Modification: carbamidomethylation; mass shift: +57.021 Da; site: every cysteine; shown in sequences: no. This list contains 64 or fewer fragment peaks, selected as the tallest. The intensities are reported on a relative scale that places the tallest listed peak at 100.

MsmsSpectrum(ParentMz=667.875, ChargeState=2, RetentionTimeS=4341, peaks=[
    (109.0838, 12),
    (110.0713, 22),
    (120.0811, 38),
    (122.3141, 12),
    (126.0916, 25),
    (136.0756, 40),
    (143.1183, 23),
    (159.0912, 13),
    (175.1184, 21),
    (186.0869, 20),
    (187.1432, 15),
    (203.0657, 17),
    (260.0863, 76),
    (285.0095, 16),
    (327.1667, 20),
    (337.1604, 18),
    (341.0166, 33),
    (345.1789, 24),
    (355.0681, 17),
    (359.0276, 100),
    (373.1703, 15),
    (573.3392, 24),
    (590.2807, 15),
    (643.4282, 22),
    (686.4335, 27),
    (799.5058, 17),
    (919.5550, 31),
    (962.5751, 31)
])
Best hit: SDGIYIINLK(carb)R - 0.90
PTMs: carbamylation on K10; Calculated mass: 1333.7354 Da; Share of listed intensity explained: 36%; Bond coverage: 7 of 10; Precursor neutral mass: 1333.735 Da; Stretches of unproven order: S1-D2, N8-K10
Marked peaks: b3+ = 260.0863, Imm-Y = 136.0756, y7+ = 962.5751, y5+ = 686.4335, y4+ = 573.3392, y1+ = 175.1184, y6+ = 799.5058, b2+ = 203.0657, b4+ = 373.1703

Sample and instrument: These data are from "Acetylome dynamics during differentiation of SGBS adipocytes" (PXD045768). The sample derives from Homo sapiens. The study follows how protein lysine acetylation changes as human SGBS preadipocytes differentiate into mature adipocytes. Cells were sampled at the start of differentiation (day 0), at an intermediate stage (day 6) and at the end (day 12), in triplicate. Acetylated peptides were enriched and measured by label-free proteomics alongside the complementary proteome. Recorded for this sample: strain: SGBS; material: differentiating adipocytes (cells); treatment: adipogenic differentiation; extract: acetyl-lysine immunoaffinity enriched peptides. The proteins underwent trypsin digestion. What were the spectra measured on? Q Exactive HF.